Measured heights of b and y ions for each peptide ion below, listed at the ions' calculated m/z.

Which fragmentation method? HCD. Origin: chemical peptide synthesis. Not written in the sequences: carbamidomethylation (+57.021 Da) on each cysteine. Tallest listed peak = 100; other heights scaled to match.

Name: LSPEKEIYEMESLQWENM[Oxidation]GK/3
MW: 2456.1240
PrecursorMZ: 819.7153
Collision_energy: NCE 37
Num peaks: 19
147.113 21 y1
201.123 63 b2
204.134 38 y2
351.170 49 y3
465.213 74 y4
511.242 8 y8^2
555.314 8 b5
594.255 65 y5
684.356 33 b6
780.334 100 y6
797.440 29 b7
908.393 28 y7
960.504 15 b8
1021.477 19 y8
1089.546 33 b9
1108.509 17 y9
1220.587 10 b10
1237.552 16 y10
1349.629 5 b11

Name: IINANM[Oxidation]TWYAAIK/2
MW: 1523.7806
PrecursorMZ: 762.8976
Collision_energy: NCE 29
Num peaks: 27
147.113 50 y1
227.175 100 b2
260.197 39 y2
331.234 39 y3
341.218 71 b3
402.271 51 y4
412.255 17 b4
500.252 4 y8^2
526.298 4 b5
557.273 19 y9^2
565.334 53 y5
592.792 6 y10^2
649.814 17 y11^2
673.334 5 b6
706.356 12 y12^2
751.414 41 y6
774.381 4 b7
852.461 62 y7
960.461 2 b8
999.497 33 y8
1113.540 70 y9
1123.524 2 b9
1184.577 46 y10
1194.561 9 b10
1265.598 3 b11
1298.620 100 y11
1411.704 4 y12

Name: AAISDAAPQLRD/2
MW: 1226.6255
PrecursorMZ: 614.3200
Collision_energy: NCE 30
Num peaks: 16
134.045 3 y1
143.081 12 b2
256.166 15 b3
290.146 4 y2
343.198 8 b4
403.230 2 y3
458.225 10 b5
529.262 7 b6
531.289 2 y4
600.299 5 b7
628.341 100 y5
699.378 40 y6
770.416 34 y7
885.442 30 y8
972.474 89 y9
1085.559 9 y10

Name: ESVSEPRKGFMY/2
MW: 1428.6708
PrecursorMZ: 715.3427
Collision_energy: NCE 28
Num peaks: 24
182.081 5 y1
217.082 28 b2
313.122 14 y2
316.150 8 b3
403.182 6 b4
449.734 9 y7^2
532.225 2 b5
557.771 27 y9^2
559.285 5 b10^2
607.305 37 y10^2
624.806 19 b11^2
645.307 4 y5
650.821 37 y11^2
785.379 3 b7
801.408 3 y6
898.460 100 y7
913.474 6 b8
970.495 3 b9
1027.503 18 y8
1114.535 70 y9
1117.564 10 b10
1213.603 12 y10
1248.604 2 b11
1300.635 3 y11

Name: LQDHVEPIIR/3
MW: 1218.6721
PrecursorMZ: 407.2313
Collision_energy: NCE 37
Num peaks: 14
175.119 42 y1
242.150 3 b2
247.622 2 b4^2
249.674 5 y4^2
288.203 18 y2
357.177 2 b3
401.287 15 y3
432.259 9 y7^2
494.236 10 b4
498.340 100 y4
627.382 40 y5
722.347 1 b6
726.451 39 y6
863.510 8 y7

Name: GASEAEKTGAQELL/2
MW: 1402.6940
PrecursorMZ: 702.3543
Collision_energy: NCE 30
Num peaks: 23
129.066 21 b2
132.102 42 y1
216.098 29 b3
245.186 82 y2
345.140 22 b4
416.178 25 b5
451.714 21 b10^2
515.744 30 b11^2
545.220 26 b6
580.265 49 b12^2
636.807 12 b13^2
673.315 10 b7
731.393 7 y7
774.363 32 b8
831.384 10 b9
859.488 29 y8
902.421 46 b10
988.531 30 y9
1030.480 38 b11
1059.568 34 y10
1159.523 100 b12
1272.607 7 b13
1275.643 6 y12

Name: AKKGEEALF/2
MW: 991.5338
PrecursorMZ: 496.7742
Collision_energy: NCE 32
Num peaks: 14
166.086 100 y1
200.139 8 b2
279.170 30 y2
322.174 3 b6^2
328.234 4 b3
357.693 22 b7^2
385.256 2 b4
414.235 19 b8^2
461.256 2 y8^2
514.298 9 b5
643.341 24 b6
714.378 85 b7
793.409 15 y7
827.462 50 b8

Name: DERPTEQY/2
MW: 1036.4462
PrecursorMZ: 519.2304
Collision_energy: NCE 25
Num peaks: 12
182.081 61 y1
245.077 13 b2
310.140 14 y2
364.664 13 b6^2
401.178 29 b3
428.693 21 b7^2
498.231 2 b4
599.278 23 b5
637.283 12 y5
728.321 85 b6
793.384 7 y6
856.380 100 b7

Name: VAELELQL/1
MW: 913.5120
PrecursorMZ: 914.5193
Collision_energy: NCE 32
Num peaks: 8
171.113 43 b2
260.160 25 y2
300.155 100 b3
373.245 14 y3
413.239 46 b4
542.282 56 b5
655.366 15 b6
783.425 8 b7

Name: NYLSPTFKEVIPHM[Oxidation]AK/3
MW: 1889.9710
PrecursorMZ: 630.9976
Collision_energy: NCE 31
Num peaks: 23
147.113 7 y1
218.150 3 y2
278.114 41 b2
300.152 21 y5^2
365.185 15 y3
391.198 26 b3
478.230 3 b4
502.244 13 y4
534.797 2 y9^2
599.297 100 y5
608.331 6 y10^2
658.855 2 y11^2
707.382 55 y12^2
712.381 17 y6
750.898 57 y13^2
807.440 56 y14^2
811.449 9 y7
888.971 3 y15^2
940.492 18 y8
1068.587 10 y9
1080.536 8 b9
1179.604 3 b10
1215.655 3 y10

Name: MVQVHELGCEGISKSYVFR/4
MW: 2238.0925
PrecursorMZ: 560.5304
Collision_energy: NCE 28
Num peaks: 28
175.119 5 y1
231.116 16 b2
322.187 4 y2
359.175 4 b3
362.676 4 b6^2
421.256 4 y3
443.743 8 y7^2
449.224 3 y11^3
500.285 1 y8^2
528.795 16 y9^2
584.319 9 y4
593.317 11 y10^2
594.626 28 y15^3
595.302 14 b5
627.649 21 y16^3
670.335 45 y17^3
671.351 42 y5
673.332 7 y11^2
701.843 34 y12^2
703.358 100 y18^3
724.345 3 b6
758.385 20 y13^2
799.446 7 y6
822.906 21 y14^2
886.478 17 y7
891.436 24 y15^2
940.970 5 y16^2
1056.584 3 y9

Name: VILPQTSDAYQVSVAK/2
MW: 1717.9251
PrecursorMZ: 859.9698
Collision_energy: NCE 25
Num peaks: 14
213.160 18 b2
218.150 2 y2
326.244 6 b3
404.250 3 y4
697.352 100 y13^2
753.894 28 y14^2
794.441 2 y7
865.478 2 y8
980.505 2 y9
1067.537 4 y10
1168.584 7 y11
1296.643 2 y12
1393.696 22 y13
1506.780 2 y14

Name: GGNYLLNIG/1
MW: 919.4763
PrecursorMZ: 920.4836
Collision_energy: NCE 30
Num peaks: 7
189.123 19 y2
229.093 81 b3
392.156 100 b4
505.241 94 b5
618.325 58 b6
732.367 36 b7
845.452 36 b8